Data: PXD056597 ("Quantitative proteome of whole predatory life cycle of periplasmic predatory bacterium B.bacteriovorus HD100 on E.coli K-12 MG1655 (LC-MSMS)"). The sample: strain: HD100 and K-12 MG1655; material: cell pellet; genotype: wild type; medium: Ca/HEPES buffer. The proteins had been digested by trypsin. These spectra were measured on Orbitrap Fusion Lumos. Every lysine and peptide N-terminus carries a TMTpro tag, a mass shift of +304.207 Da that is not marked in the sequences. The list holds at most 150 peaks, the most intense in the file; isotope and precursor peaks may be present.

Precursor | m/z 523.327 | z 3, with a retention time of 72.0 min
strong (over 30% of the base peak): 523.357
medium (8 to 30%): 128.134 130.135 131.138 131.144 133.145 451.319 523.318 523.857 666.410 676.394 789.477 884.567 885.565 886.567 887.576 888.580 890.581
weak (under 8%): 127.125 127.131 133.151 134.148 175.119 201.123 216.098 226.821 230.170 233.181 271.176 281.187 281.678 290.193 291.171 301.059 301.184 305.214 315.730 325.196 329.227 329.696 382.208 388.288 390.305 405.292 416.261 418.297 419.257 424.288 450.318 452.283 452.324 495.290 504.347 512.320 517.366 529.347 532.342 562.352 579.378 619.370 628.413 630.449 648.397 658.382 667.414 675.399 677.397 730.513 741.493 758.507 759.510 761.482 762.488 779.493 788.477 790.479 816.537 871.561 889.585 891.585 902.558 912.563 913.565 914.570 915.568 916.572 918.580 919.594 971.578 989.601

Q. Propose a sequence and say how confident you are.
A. NLSGLLSQK (confident, 99%)

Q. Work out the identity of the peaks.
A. tag reporter at 127.125, tag reporter at 127.131, tag reporter at 128.134, tag reporter at 130.135, tag reporter at 131.138, tag reporter at 131.144, tag reporter at 133.145, tag reporter at 133.151, tag reporter at 134.148, LS internal at 201.123, SQ internal at 216.098, y2-NH3++ at 281.678, y2++ at 290.193, intact tag at 305.214, y3-NH3++ at 325.196, b1+ at 419.257, y1+ at 451.319, y1+ iso1 at 452.324, a2+ at 504.347, b2+ at 532.342, y2-NH3+ at 562.352, y2+ at 579.378, b3+ at 619.370, y3-H2O+ at 648.397, b4-H2O+ at 658.382, y3+ at 666.410, y3+ iso1 at 667.414, b4+ at 676.394, b4+ iso1 at 677.397, y4-H2O+ at 761.482, y4-H2O+ iso1 at 762.488, y4+ at 779.493, b5+ at 789.477, b5+ iso1 at 790.479, b6+ at 902.558, b7-H2O+ at 971.578, b7+ at 989.601

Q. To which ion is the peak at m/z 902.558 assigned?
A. The peak at m/z 902.558 belongs to b6+, i.e. the first 6 residues (NLSGLL), charge 1+.

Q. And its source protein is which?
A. Ribosomal RNA small subunit methyltransferase A (rsmA, Q6MQ47), residues 226 to 234.

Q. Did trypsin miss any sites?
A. No.